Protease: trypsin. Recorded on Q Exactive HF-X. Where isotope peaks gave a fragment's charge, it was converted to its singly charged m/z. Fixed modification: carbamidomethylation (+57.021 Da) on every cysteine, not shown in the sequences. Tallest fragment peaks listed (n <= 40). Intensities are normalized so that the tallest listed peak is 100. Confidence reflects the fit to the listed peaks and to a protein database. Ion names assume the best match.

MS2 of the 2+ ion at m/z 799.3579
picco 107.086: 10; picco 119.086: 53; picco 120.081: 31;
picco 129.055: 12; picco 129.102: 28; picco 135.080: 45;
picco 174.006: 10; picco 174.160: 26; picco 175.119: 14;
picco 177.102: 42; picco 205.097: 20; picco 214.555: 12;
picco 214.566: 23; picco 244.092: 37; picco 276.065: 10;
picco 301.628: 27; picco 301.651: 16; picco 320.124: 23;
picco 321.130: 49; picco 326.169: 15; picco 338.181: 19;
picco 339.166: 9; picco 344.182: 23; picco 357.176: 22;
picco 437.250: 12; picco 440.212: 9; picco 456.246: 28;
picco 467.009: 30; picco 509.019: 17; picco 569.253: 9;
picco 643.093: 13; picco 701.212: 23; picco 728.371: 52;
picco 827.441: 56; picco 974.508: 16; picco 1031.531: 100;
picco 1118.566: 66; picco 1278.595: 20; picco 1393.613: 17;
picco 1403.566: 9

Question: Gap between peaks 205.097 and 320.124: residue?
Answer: Taking the difference yields 115.027, in agreement with aspartate (D), residue mass 115.027.

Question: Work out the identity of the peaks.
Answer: [(175.119, "y1 +R"), (338.181, "y2 +Y"), (437.250, "y3 +V"), (728.371, "y5 +QY"), (827.441, "y6 +V"), (974.508, "y7 +F"), (1031.531, "y8 +G"), (1118.566, "y9 +S"), (1278.595, "y10 +C"), (1393.613, "y11 +D"), (205.097, "b2 +GF"), (320.124, "b3 +D"), (177.102, "a2"), (276.065, "internal DC"), (120.081, "imm. F")]

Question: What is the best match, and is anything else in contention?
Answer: GFDCSGFVQYVYR (99%)

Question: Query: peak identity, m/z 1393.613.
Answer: At m/z 1393.613: y11, corresponding to the last 11 residues (DCSGFVQYVYR), charge 1+.

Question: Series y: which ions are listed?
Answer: y1, y2, y3, y5, y6, y7, y8, y9, y10 and y11.

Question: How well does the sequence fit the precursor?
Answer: The mass error is -1.2 ppm, as the calculated m/z is 799.3588.

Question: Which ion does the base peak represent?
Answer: m/z 1031.531 is assigned as y8, that is, the last 8 residues (GFVQYVYR), charge 1+.